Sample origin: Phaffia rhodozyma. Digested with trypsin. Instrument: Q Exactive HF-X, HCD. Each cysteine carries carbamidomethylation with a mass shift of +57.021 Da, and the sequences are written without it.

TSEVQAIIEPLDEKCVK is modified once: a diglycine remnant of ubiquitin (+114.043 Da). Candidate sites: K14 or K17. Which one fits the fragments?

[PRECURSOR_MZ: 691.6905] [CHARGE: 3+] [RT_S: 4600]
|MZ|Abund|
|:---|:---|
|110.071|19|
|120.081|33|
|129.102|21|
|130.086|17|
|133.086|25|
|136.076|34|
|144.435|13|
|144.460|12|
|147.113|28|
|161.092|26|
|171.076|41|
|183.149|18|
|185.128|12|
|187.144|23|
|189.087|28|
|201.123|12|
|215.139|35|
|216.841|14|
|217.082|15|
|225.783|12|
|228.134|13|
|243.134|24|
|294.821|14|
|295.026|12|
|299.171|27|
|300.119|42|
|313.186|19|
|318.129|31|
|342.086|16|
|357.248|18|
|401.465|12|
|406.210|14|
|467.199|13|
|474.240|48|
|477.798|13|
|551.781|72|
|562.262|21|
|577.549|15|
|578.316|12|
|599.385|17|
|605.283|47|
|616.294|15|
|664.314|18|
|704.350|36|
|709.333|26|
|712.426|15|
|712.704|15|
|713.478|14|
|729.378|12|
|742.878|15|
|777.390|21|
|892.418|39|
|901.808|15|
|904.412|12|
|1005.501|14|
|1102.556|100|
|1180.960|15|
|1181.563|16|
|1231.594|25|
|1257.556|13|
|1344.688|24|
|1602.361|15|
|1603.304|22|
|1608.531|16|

Take y1 at 147.113 and y3 at 406.210: this evidence fits K14 and not K17. Site: K14. Peptide: TSEVQAIIEPLDEK(+114.04)CVK.

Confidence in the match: 0.99
Peaks accounted for:
- 129.10: y1-H2O
- 130.09: y1-NH3
- 147.11: y1
- 161.09: a2
- 171.08: b2-H2O
- 189.09: b2
- 299.17: internal-VQA
- 300.12: b3-H2O
- 313.19: internal-QAI
- 318.13: b3
- 406.21: y3
- 551.78: y8++
- 616.29: b6
- 729.38: b7
- 777.39: y5
- 892.42: y6
- 1005.50: y7
- 1102.56: y8
- 1231.59: y9
- 1344.69: y10